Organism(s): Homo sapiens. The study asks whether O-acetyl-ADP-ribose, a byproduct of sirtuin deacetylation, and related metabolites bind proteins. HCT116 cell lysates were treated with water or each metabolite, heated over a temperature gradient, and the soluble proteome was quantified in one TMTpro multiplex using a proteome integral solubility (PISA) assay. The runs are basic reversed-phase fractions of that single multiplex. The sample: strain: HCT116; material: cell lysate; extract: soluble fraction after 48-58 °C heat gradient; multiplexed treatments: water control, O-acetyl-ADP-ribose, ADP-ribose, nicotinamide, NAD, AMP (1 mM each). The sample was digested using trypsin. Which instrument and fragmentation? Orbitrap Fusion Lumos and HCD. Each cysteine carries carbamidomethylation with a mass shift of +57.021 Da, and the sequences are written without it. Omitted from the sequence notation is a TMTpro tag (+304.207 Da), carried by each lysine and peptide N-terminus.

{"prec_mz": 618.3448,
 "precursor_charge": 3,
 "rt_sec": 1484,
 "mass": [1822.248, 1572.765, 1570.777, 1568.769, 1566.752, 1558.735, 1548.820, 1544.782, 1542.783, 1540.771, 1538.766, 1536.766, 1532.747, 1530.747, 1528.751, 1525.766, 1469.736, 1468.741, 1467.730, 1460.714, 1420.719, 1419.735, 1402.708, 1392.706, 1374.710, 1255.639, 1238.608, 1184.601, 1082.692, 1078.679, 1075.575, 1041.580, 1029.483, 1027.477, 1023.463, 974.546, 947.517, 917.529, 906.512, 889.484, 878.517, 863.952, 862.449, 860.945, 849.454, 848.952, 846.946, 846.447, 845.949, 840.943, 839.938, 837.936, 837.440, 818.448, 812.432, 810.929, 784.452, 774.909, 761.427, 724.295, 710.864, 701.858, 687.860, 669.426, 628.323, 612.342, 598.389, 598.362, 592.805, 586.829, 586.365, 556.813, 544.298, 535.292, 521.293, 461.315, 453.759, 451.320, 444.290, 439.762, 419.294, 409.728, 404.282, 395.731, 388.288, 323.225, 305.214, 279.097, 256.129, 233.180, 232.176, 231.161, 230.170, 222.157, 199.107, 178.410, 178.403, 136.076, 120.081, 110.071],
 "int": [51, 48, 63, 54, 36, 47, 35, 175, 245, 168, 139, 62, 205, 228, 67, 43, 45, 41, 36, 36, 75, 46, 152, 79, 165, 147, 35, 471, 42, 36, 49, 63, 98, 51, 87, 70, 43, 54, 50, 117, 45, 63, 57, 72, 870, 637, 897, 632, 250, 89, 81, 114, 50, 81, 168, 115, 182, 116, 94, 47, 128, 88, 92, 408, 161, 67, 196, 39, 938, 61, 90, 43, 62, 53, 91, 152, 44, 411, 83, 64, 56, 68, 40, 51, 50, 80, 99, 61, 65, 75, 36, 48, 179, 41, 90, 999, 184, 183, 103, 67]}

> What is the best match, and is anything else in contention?
RPGYGAYDAFK
ID confidence: 0.99

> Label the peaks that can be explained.
immonium F at 120.081; immonium Y at 136.076; b1++ at 231.161; intact tag at 305.214; b5-NH3++ at 409.728; y1 at 451.320; b6++ at 453.759; b1 at 461.315; b7++ at 535.292; b8++ at 592.805; b3-NH3 at 598.362; y2 at 598.389; precursor-H2O+++ at 612.342; b9++ at 628.323; y3 at 669.426; y10-H2O++ at 687.860; b10++ at 701.858; b4-NH3 at 761.427; y4 at 784.452; b5-NH3 at 818.448; a6 at 878.517; b6-NH3 at 889.484; b6 at 906.512; y5 at 947.517; y7 at 1075.575; b8 at 1184.601; b9-NH3 at 1238.608; b9 at 1255.639; y10-H2O at 1374.710; y10 at 1392.706; b10 at 1402.708